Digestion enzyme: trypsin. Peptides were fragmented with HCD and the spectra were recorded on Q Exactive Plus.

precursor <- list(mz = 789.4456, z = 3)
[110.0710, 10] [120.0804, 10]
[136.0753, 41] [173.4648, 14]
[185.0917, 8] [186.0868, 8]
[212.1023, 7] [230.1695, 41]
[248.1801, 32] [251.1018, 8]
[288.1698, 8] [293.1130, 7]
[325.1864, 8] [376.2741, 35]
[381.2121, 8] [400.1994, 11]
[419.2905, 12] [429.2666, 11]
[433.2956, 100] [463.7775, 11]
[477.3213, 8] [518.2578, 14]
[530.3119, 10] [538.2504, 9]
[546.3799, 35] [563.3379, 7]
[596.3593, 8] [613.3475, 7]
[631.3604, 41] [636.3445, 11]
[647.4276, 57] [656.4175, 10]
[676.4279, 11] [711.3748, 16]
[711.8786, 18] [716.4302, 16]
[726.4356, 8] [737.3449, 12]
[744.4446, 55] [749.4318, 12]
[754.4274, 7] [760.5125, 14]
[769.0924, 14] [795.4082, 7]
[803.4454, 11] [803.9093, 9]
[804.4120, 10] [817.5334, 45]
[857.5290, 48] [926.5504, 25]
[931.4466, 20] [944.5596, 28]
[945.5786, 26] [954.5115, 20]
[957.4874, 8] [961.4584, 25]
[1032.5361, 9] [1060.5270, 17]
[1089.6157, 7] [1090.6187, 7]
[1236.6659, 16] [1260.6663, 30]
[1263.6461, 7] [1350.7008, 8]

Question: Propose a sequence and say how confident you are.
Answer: [TMT6plex]-ATGATILSYENAQGLTIGK[TMT6plex] - confident

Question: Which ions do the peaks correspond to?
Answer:
  376.27 y1
  433.30 y2
  546.38 y3
  647.43 y4
  760.51 y5
  817.53 y6
  530.31 b4
  631.36 b5
  744.44 b6
  857.53 b7
  944.56 b8
  1236.67 b10
  1350.70 b11
  613.35 b5-H2O
  726.44 b6-H2O
  926.55 b8-H2O
  1089.62 b9-H2O
  186.09 int(NA)
  251.10 int(SY)
  293.11 int(YE)
  136.08 Y immonium
  230.17 cleaved tag
  1090.62 b9-H2O M+1

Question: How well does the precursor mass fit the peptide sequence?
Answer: m/z calculated: 789.4492. Resulting error: -4.6 ppm.

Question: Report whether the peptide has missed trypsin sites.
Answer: None present.

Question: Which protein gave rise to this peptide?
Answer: Mating factor A secretion protein STE6-like protein (CTHT_0039760, G0S4D2, Chaetomium thermophilum), residues 391 to 409.